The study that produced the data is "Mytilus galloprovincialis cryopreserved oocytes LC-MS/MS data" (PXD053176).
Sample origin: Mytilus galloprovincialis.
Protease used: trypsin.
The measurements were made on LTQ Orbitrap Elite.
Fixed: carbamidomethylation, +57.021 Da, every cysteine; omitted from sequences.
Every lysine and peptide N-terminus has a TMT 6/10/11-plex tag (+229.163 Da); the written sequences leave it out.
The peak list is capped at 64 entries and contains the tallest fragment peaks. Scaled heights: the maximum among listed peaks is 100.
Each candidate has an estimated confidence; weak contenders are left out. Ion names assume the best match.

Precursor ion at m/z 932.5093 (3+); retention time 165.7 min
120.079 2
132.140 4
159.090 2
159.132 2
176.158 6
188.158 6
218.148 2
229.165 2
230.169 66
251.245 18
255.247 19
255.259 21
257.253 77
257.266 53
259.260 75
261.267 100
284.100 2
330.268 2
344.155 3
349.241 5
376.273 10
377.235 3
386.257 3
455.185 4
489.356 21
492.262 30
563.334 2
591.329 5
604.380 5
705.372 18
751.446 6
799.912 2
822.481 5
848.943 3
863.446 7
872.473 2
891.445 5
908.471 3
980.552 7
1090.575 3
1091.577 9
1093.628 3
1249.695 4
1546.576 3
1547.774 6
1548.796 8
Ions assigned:
- 376.27: y1
- 489.36: y2
- 604.38: y3
- 751.45: y4
- 822.48: y5
- 980.55: y7
- 1093.63: y8
- 377.24: b1
- 492.26: b2
- 591.33: b3
- 705.37: b4
- 891.45: b5
- 349.24: a1
- 563.33: a3
- 455.19: internal-PDNQ
- 120.08: Imm-F
- 159.09: Imm-W
- 230.17: cleaved tag
Best match: FDVNWKPDNQISAAFDLK
Reliability: 99%
Modifications: only the fixed ones; Chemical formula: C121[13C]12H202N27[15N]3O35; Theoretical neutral mass: 2794.5263 Da; Share of listed intensity explained: 31%; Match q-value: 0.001; Source protein: Vitellinogen open beta-sheet domain-containing protein (MGAL_10B011716, A0A8B6HL13); Organism: Mytilus galloprovincialis; Peptide ends: one end was not made by the enzyme; Order not fixed by the main ion series: K6-Q10, S12-A13